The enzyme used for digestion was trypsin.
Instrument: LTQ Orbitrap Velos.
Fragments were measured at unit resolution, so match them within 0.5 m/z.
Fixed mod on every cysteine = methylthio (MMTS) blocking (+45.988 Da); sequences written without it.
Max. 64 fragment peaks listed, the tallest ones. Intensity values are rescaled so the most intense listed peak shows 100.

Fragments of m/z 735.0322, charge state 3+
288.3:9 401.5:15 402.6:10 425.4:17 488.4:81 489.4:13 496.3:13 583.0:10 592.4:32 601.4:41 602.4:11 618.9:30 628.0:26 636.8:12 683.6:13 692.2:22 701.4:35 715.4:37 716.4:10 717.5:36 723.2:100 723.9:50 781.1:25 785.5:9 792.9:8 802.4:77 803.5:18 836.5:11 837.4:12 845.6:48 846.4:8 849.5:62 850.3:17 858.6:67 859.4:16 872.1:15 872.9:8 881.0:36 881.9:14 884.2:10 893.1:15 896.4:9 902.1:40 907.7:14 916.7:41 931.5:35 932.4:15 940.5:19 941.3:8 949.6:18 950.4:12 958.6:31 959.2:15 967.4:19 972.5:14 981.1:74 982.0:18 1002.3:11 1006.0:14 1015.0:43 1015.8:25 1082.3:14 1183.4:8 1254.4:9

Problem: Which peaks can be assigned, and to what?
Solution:
y2 288.3
y4 488.4
y4+i 489.4
b5-18 496.3
b11-18(2+) 592.4
y5 601.4
y5+i 602.4
b12-18(2+) 628.0
y19(3+) or b13-18(2+) 692.2
b13(2+) 701.4
y6 715.4
y6+i 716.4
y13(2+) 723.2
y14(2+) 781.1
b15-18(2+) 792.9
y7 802.4
y7+i 803.5
y15-18(2+) 836.5
y15(2+) 845.6
b16-18(2+) 849.5
b16(2+) 858.6
y16-18(2+) 872.1
y16(2+) 881.0
b17-18(2+) 893.1
b8-18 896.4
b17(2+) 902.1
y17(2+) 916.7
y8 931.5
y8+i 932.4
b18-18(2+) 949.6
b18(2+) 958.6
b9-18 967.4
y18(2+) 981.1
b19-18(2+) 1006.0
b19(2+) 1015.0
b11-18 1183.4

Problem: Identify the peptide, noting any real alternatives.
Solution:
1. ELEAAEDRADTAESNLSLIR, very strong

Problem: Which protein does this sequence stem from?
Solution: Myosin tail domain-containing protein (BEMITA_LOCUS10627, A0A9P0ADE7), residues 582 to 601.